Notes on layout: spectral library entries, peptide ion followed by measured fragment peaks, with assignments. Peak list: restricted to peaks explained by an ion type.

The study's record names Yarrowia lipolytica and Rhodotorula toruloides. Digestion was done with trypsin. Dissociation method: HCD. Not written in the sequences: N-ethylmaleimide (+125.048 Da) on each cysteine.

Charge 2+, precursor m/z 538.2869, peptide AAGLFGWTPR
mz:115.09 int:9 = a2
mz:120.08 int:10 = imm. F
mz:143.08 int:10 = b2
mz:143.12 int:7 = int. GL-CO
mz:159.09 int:6 = imm. W
mz:171.11 int:3 = int. GL
mz:175.12 int:4 = y1
mz:200.10 int:28 = b3
mz:233.16 int:2 = int. LF-CO
mz:242.15 int:4 = int. AGL
mz:255.14 int:2 = y2-NH3
mz:261.16 int:2 = int. LF
mz:272.17 int:8 = y2
mz:285.19 int:26 = a4
mz:313.19 int:12 = b4
mz:318.18 int:3 = int. GLF
mz:373.22 int:9 = y3
mz:382.20 int:8 = y6^2+
mz:389.22 int:4 = int. AGLF
mz:432.26 int:8 = a5
mz:458.24 int:2 = y8-H2O^2+
mz:460.26 int:4 = b5
mz:489.28 int:2 = a6
mz:517.28 int:1 = b6
mz:529.28 int:5 = prec-H2O^2+
mz:559.30 int:11 = y4
mz:616.32 int:60 = y5
mz:745.38 int:1 = y6-H2O
mz:763.39 int:100 = y6
mz:876.47 int:4 = y7
mz:933.49 int:32 = y8
mz:1004.53 int:2 = y9
Reliability: 0.99

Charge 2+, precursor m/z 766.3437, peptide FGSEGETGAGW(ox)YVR
mz:120.08 int:27 = imm. F
mz:127.05 int:2 = int. GS-H2O
mz:136.07 int:4 = imm. Y
mz:145.06 int:3 = int. GS
mz:175.12 int:23 = y1
mz:177.10 int:9 = a2
mz:187.07 int:5 = int. EG
mz:189.08 int:5 = int. SE-CO
mz:199.07 int:5 = int. SE-H2O
mz:205.10 int:21 = b2
mz:217.08 int:7 = int. SE
mz:263.14 int:5 = int. YV
mz:274.12 int:8 = b3-H2O
mz:274.18 int:5 = y2
mz:292.13 int:20 = b3
mz:393.17 int:8 = a4
mz:403.16 int:17 = b4-H2O
mz:421.17 int:9 = b4
mz:437.25 int:8 = y3
mz:460.18 int:7 = b5-H2O
mz:589.22 int:9 = b6-H2O
mz:621.31 int:90 = y4-H2O
mz:639.32 int:7 = y4
mz:655.30 int:4 = y12-H2O^2+
mz:683.80 int:6 = y13-H2O^2+
mz:690.27 int:5 = b7-H2O
mz:692.81 int:3 = y13^2+
mz:696.34 int:39 = y5
mz:708.29 int:6 = b7
mz:757.34 int:24 = prec-H2O^2+
mz:818.33 int:5 = b9-H2O
mz:824.40 int:71 = y7
mz:836.34 int:4 = b9
mz:875.35 int:11 = b10-H2O
mz:893.36 int:7 = b10
mz:907.44 int:8 = y8-H2O
mz:925.45 int:100 = y8
mz:1036.48 int:7 = y9-H2O
mz:1054.50 int:27 = y9
mz:1093.50 int:19 = y10-H2O
mz:1111.51 int:99 = y10
mz:1222.55 int:9 = y11-H2O
mz:1240.55 int:22 = y11
mz:1327.59 int:10 = y12
mz:1384.62 int:10 = y13
Reliability: 0.90